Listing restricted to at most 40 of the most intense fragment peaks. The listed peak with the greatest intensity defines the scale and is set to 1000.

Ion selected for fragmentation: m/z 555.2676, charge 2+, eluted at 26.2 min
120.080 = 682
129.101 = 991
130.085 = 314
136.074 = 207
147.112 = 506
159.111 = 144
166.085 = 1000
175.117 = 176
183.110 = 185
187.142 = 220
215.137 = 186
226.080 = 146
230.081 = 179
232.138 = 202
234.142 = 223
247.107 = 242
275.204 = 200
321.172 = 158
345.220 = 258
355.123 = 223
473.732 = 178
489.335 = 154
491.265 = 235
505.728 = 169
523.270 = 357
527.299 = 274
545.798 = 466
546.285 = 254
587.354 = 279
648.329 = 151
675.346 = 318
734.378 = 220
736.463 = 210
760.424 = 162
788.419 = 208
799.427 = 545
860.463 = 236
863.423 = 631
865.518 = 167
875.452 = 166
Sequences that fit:
- VM[Oxidation]EM[Oxidation]LEIGR, secure
Modified residues: oxidation on M2 and oxidation on M4
Calculated monoisotopic mass: 1108.5257 Da
Precursor mass error: -4.5 ppm
Matched intensity: 26%
Protein: Cell division cycle protein 16 homolog (emb-27, G5EG38)
Species: Caenorhabditis elegans
Neutral mass: 1108.521 Da
Residues whose order the peaks leave open: L5-E6
Fragment assignments: y1 175.117, y2 232.138, y3 345.220, y5 587.354, y6 734.378, y7 863.423, y8^2 505.728, b2 247.107, y7-CH4SO 799.427, y8-CH4SO^2 473.732, b2-CH4SO 183.110

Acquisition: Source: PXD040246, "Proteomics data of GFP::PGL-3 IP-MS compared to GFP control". Sample from Caenorhabditis elegans. Sample details: material: embryos; treatment: heat stress (26 °C); extract: GFP-Trap immunoprecipitation. Digested with trypsin. Spectra were acquired by HCD fragmentation; the instrument was Orbitrap Exploris 480.